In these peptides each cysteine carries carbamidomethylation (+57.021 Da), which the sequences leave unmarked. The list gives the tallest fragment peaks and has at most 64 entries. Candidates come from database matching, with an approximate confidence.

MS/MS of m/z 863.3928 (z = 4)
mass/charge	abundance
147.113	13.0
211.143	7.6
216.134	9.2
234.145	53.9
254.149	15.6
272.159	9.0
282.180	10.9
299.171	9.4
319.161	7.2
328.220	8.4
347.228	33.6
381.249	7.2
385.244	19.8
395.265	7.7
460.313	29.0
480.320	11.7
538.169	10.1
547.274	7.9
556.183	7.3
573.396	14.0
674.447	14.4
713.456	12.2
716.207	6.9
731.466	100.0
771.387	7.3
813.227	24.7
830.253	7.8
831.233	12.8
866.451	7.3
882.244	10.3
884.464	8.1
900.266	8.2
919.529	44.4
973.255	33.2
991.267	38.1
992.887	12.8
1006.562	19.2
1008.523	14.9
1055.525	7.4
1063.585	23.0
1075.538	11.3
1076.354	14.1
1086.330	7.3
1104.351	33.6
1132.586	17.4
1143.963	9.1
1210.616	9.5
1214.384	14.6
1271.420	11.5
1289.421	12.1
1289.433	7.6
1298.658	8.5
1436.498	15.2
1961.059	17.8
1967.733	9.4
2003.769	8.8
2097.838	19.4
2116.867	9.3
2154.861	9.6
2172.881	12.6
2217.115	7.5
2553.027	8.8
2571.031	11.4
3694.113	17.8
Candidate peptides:
* ECEHCDCLQGFQLTHSLGGGTGSGMGTLLISK (prob. 99%)
Mods: only the fixed ones; Formula: C142H228N42O50S4; Monoisotopic mass: 3449.5472 Da; Precursor error: -1.5 ppm; Precursor neutral mass: 3449.542 Da; Stretches of unproven order: E1-H4, Q9-G10, Q12-G18, G24-M25
Peak identities:
mz,ion
147.113,y1
216.134,y2-18
234.145,y2
254.149,internal GTL-18
272.159,internal GTL
299.171,internal LQG
328.220,internal TLL
347.228,y3
385.244,internal GTLL
460.313,y4
538.169,b4-18
556.183,b4
573.396,y5
674.447,y6
713.456,y7-18
716.207,b5
731.466,y7
813.227,b6-18
831.233,b6
919.529,y9
973.255,b7-18
991.267,b7
992.887,b16-18(2+)
1006.562,y10
1063.585,y11
1076.354,a8
1086.330,b8-18
1104.351,b8
1143.963,b20(2+)
1214.384,b9-18
1271.420,b10-18
1289.433,b10
1436.498,b11
2097.838,b17-18
2154.861,b18-18
2172.881,b18
2571.031,b24-18

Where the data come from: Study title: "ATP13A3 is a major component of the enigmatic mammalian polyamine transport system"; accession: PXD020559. The sample originates from Cricetulus griseus. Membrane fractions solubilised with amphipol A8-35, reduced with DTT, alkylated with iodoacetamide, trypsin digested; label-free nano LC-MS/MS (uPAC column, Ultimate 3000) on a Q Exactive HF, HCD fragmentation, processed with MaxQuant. Protein cleavage by trypsin. MS instrument: Q Exactive HF. Peaks come from MaxQuant's processed lists, in which most multiply charged fragments are given as 1+.